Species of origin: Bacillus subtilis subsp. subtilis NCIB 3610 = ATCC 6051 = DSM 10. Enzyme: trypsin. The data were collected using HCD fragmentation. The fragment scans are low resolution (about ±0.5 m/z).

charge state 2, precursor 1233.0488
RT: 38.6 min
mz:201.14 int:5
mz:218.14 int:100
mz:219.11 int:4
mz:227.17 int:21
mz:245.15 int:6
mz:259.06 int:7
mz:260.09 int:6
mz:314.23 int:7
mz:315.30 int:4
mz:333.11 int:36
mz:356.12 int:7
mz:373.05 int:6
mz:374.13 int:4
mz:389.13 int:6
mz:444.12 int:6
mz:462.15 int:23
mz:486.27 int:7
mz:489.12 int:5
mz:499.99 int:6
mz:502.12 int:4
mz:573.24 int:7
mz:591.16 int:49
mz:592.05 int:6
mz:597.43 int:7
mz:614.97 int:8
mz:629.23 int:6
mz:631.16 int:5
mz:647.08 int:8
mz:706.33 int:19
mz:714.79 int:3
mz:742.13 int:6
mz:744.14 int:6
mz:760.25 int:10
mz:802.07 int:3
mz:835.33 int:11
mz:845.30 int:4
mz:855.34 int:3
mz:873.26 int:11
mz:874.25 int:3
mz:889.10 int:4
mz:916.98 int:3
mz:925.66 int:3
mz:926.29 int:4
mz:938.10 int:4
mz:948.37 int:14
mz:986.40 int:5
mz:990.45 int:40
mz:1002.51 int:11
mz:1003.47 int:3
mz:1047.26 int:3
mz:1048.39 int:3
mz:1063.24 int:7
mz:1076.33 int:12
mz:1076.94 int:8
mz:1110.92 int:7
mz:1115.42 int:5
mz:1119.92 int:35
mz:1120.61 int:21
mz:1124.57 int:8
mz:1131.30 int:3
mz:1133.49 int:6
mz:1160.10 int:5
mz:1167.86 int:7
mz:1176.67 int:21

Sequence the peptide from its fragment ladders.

The 2+ precursor at m/z 1233.0488 corresponds to a neutral mass of 2464.083 Da.

For the y series, read from the C-terminus and start from water plus a proton (19.018):
y2 218.14: +199.12 = a gap that could be A + K/Q
y3 333.11: +114.97 = D
y4 462.15: +129.04 = E
y5 591.16: +129.01 = E
y6 706.33: +115.17 = D
y7 835.33: +129.00 = E
y8 948.37: +113.04 = L/I
MH+ minus the last y ion: 1516.72 = a gap (residues unknown)

b series, reading in from the N-terminus, initial value a proton (1.007):
b2 227.17: +226.16 = a gap that could be E + P, or L/I + L/I
b3 314.23: +87.06 = S
b5 486.27: +172.04 = a gap that could be A + T, or D + G
b? 873.26: +386.99 = a gap (residues unknown)
b? 986.40: +113.14 = L/I
b? 1115.42: +129.02 = E

From b 1115.42, y 948.37 and the neutral mass: 402.31 = a gap (residues unknown)

Sequence with mass gaps: [226.16 Da]S[172.04 Da][386.99 Da]LE[402.31 Da]LEDEED[199.12 Da]. Each L may be isoleucine.

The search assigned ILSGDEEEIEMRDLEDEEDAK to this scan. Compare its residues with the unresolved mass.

- IL: calculated 226.168, observed 226.16
- GD: calculated 172.048, observed 172.04
- EEE: calculated 387.128, observed 386.99
- MRD: calculated 402.169, observed 402.31
- AK: calculated 199.132, observed 199.12
Calculated mass 2464.080 Da; observed 2464.083 Da.

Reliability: 99%
What each peak is:
218.14	y2
333.11	y3
462.15	y4
591.16	y5
706.33	y6
835.33	y7
948.37	y8
990.45	y16++
1076.33	y18++
1119.92	y19++
1176.67	y20++
227.17	b2
314.23	b3
486.27	b5
873.26	b8
986.40	b9
1115.42	b10
1002.51	b17++
1124.57	b19++
201.14	y2-NH3
444.12	y4-H2O
573.24	y5-H2O
855.34	b8-H2O
845.30	a8
592.05	y5 13C
874.25	b8 13C